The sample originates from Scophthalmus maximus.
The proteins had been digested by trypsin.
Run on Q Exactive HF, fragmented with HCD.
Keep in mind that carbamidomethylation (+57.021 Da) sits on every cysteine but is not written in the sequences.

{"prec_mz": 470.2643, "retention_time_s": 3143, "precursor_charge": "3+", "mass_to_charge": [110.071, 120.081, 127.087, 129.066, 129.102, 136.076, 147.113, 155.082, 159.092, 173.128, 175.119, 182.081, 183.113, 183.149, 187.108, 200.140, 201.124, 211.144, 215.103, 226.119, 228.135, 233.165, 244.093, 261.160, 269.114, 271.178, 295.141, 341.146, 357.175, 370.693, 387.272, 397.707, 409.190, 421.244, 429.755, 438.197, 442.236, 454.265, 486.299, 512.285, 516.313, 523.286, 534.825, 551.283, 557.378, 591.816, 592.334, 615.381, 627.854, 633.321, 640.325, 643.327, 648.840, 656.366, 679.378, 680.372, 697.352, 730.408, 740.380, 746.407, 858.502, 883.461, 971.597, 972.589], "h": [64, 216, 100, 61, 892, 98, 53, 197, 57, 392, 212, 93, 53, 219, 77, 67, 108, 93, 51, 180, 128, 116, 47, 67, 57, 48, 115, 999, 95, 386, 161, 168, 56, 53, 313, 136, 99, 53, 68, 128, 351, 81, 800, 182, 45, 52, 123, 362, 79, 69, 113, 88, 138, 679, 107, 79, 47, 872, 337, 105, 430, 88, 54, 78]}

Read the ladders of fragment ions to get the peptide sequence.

Since the precursor at m/z 470.2643 has charge 3+, its neutral mass is 1407.771 Da.

y ladder (C-terminus first), start = water + proton (19.018):
y1 175.119: +156.101 = R
y3 387.272: +212.153 = a mass that would fit L/I + V
y4 516.313: +129.041 = E
y5 615.381: +99.068 = V
y6 730.408: +115.027 = D
y7 858.502: +128.094 = K
y8 971.597: +113.095 = L/I
Step from the last y ion to MH+: 437.18 = an unassigned stretch

b series, N-terminal end first, starting from the mass of a proton (1.007):
b2 155.082: +154.075 = a mass that would fit G + P
b3 226.119: +71.037 = A
b4 341.146: +115.027 = D
b5 438.197: +97.051 = P
b6 551.283: +113.086 = L/I
b7 679.378: +128.095 = K

Combined: [154.075]ADPLKDVE[212.153]R. These steps give only the mass of each gap. Read L as L or I.

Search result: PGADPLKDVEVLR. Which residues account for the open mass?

- PG: calculated 154.074, observed 154.075
- VL: calculated 212.152, observed 212.153
The whole peptide comes to 1407.772 Da, against 1407.771 measured.

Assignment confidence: confident
Peak identities: 175.12: y1; 387.27: y3; 516.31: y4; 615.38: y5; 730.41: y6; 858.50: y7; 429.76: y7²⁺; 971.60: y8; 486.30: y8²⁺; 534.83: y9²⁺; 592.33: y10²⁺; 627.85: y11²⁺; 656.37: y12²⁺; 155.08: b2; 226.12: b3; 341.15: b4; 438.20: b5; 551.28: b6; 679.38: b7; 397.71: b8²⁺; 271.18: y2-NH3; 421.24: y7-NH3²⁺; 127.09: a2; 523.29: a6; 129.07: int(GA); 183.15: int(PL-CO); 187.11: int(DV-CO); 211.14: int(PL); 215.10: int(DV); 244.09: int(GAD); 454.27: int(DPLK)